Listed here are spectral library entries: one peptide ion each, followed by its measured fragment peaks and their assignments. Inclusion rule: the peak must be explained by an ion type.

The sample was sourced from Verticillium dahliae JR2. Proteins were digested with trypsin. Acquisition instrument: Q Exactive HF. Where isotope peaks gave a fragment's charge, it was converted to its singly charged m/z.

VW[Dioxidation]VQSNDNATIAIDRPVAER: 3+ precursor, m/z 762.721
175.119	189	y1
197.128	11	int PV
198.088	10	int QS-H2O
200.140	10	int VQ-CO
215.139	21	int TI
216.098	12	int QS
228.135	62	int VQ
290.150	189	a2
301.117	18	int DNA
318.145	999	b2
389.216	20	a3
417.213	191	b3
446.202	28	int W[Dioxidation]VQ
545.269	20	b4
553.308	15	y5-H2O
571.320	113	y5
704.885	11	y13-NH3++
710.393	22	y6-NH3
727.419	73	y6
825.419	25	y7-NH3
926.472	60	y17-H2O++
938.508	10	y8-NH3
1009.551	62	y9-NH3
1026.566	48	y9
1094.044	10	y19++
1139.653	38	y10
1223.674	12	y11-NH3
1240.702	39	y11
1311.741	53	y12
1425.779	327	y13
1540.809	118	y14
1654.848	212	y15
1723.869	74	y16-H2O
1741.881	698	y16
1852.918	342	y17-NH3
1869.938	333	y17
1951.973	69	y18-NH3
1969.009	568	y18
Reliability: 90%

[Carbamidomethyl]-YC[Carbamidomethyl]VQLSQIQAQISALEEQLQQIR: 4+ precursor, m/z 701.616
193.097	329	a1
200.103	239	int QA
214.155	141	int QL-CO
215.139	45	int LE-CO
216.098	128	int SQ
225.123	93	int LE-H2O
242.150	287	int QL
243.134	108	int LE
272.160	118	int ISA
288.204	299	y2
313.187	77	int IQA
328.162	196	int QAQ
329.179	55	int QLS
353.126	113	a2
381.123	431	b2
388.164	44	int C[Carbamidomethyl]VQ
416.262	555	y3
441.245	99	int QIQA
457.237	64	int QLSQ
480.192	413	b3
527.294	93	y4-NH3
544.321	999	y4
608.249	890	b4
657.406	743	y5
721.335	729	b5
768.432	96	y6-NH3
769.419	67	y13-H2O++
785.463	444	y6
790.360	216	b6-H2O
808.364	94	b6
897.485	46	y7-NH3
914.509	506	y7
918.407	235	b7-H2O
936.424	240	b7
1025.539	45	y8-H2O
1043.543	427	y8
1049.509	268	b8
1156.628	194	y9
1227.672	156	y10
1314.700	236	y11
1427.773	105	y12
Reliability: 90%